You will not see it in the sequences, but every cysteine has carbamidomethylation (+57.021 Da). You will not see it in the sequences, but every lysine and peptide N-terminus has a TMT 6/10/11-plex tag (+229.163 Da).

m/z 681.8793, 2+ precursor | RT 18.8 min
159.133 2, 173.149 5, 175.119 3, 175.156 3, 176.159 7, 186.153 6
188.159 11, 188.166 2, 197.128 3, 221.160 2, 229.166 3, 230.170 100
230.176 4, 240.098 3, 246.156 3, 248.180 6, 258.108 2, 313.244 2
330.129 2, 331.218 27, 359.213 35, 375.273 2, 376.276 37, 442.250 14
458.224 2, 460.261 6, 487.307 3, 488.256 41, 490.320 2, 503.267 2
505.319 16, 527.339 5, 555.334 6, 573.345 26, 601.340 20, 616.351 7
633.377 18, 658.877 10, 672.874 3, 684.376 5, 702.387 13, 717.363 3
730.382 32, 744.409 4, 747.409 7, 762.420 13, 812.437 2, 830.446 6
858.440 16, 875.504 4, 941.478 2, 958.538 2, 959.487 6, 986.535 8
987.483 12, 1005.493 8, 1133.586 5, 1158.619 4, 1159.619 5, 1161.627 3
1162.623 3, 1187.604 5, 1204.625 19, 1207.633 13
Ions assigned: 230.17 tag ion; 240.10 int EQ-18; 258.11 int EQ; 331.22 a1; 359.21 b1; 376.28 y1; 460.26 a2; 487.31 y2-18; 488.26 b2; 505.32 y2; 573.35 a3; 601.34 b3; 616.35 y3-17; 633.38 y3; 672.87 prec-18^2; 702.39 a4; 730.38 b4; 744.41 y4-18; 762.42 y4; 830.45 a5; 858.44 b5; 875.50 y5; 959.49 a6; 986.54 y6-18; 987.48 b6
Proposed sequence: EELEQEK
Chance of being right: 0.65
Not ruled out: ELEEQEK - 0.10
The order of two neighbouring residues is in doubt.
Neutral mass: 1361.744 Da

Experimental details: The sample under study is from Rattus norvegicus. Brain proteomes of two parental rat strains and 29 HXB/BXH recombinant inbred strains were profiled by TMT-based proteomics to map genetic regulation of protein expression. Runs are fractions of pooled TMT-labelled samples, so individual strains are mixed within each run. Sample conditions: material: whole brain. Proteins were digested with trypsin. The spectra come from Orbitrap Fusion, and fragmentation was by HCD.